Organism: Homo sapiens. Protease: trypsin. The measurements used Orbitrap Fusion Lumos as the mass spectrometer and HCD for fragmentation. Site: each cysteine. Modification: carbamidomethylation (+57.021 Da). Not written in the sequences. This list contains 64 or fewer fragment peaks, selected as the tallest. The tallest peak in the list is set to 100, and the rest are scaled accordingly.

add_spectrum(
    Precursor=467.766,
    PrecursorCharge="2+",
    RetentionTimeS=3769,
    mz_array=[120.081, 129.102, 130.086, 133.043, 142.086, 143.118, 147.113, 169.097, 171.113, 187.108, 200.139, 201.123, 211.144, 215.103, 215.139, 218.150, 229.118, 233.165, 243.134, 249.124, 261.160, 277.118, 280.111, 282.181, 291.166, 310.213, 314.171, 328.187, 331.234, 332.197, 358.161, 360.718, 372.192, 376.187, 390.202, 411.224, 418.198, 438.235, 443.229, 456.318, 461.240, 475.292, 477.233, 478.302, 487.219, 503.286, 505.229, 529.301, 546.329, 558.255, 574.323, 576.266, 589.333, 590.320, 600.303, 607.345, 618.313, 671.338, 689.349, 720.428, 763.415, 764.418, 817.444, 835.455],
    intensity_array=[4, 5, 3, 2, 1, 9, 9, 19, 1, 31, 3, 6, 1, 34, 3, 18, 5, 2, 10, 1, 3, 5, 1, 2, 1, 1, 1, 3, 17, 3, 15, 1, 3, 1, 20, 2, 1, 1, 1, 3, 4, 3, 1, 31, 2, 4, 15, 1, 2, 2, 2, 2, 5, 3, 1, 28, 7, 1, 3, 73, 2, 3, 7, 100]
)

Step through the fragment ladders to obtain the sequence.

Precursor m/z 467.766, charge 2+, neutral mass 933.517 Da.

y ladder, read from the C-terminal end, beginning with water plus a proton (19.018):
y1 147.113: +128.095 = K
y2 218.150: +71.037 = A
y3 331.234: +113.084 = L/I
y4 478.302: +147.068 = F
y5 607.345: +129.043 = E
y6 720.428: +113.083 = L/I
y7 835.455: +115.027 = D
Final y -> MH+: 99.07 = V

We read the b series from the N-terminus, starting from a proton (1.007):
b2 215.103: +214.096 = a gap that fits D + V (order open)
b3 328.187: +113.084 = L/I

The sequence assigned to this spectrum is VDLEFLAK, and its computed mass is 933.517 Da. Note that the steps do not separate L from I.

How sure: very high, 99%
Fragment matches: F immonium 120.081, y1-H2O 129.102, y1-NH3 130.086, y1 147.113, a2 187.108, y2-H2O 200.139, y2-NH3 201.123, b2 215.103, int LE-CO 215.139, y2 218.150, int DL 229.118, int FL-CO 233.165, int LE 243.134, int EF-CO 249.124, int FL 261.160, int EF 277.118, b3 328.187, y3 331.234, int FLA 332.197, int DLE 358.161, y6²⁺ 360.718, int LEF-H2O 372.192, int LEF 390.202, int EFLA 461.240, y4 478.302, int LEFL 503.286, int DLEF 505.229, y5-H2O 589.333, y5-NH3 590.320, y5 607.345, y6 720.428, y7-H2O 817.444, y7 835.455